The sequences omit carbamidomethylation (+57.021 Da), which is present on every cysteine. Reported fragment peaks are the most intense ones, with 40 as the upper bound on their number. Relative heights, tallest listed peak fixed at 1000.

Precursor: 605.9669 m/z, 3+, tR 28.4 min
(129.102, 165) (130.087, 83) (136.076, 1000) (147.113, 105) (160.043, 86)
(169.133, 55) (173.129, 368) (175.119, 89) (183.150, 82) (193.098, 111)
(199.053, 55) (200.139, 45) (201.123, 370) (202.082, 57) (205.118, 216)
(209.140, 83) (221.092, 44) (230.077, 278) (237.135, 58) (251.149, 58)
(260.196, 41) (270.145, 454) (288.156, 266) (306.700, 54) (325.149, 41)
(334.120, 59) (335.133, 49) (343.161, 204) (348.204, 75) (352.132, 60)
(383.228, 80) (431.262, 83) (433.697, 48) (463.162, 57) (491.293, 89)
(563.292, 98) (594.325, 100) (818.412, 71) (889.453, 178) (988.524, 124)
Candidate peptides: {"MGYT(+27.99)PLHVASHYGNIK": "50%", "(+27.99)-MGYTPLHVASHYGNIK": "35%", "anything else": "15%"}
The peaks do not settle the modification site.
Marked peaks (top candidate): y1 147.113 | y2 260.196 | y4 431.262 | y5 594.325 | y7 818.412 | y8 889.453 | y9 988.524 | y10^2+ 563.292 | b3 352.132 | y1-H2O 129.102 | y1-NH3 130.087 | b3-H2O 334.120 | b4-H2O 463.162 | internal YGN 335.133 | internal PLH 348.204 | immonium Y 136.076

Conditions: Proteolysis was carried out with trypsin. Fragmentation was carried out by HCD, with Q Exactive HF as the instrument.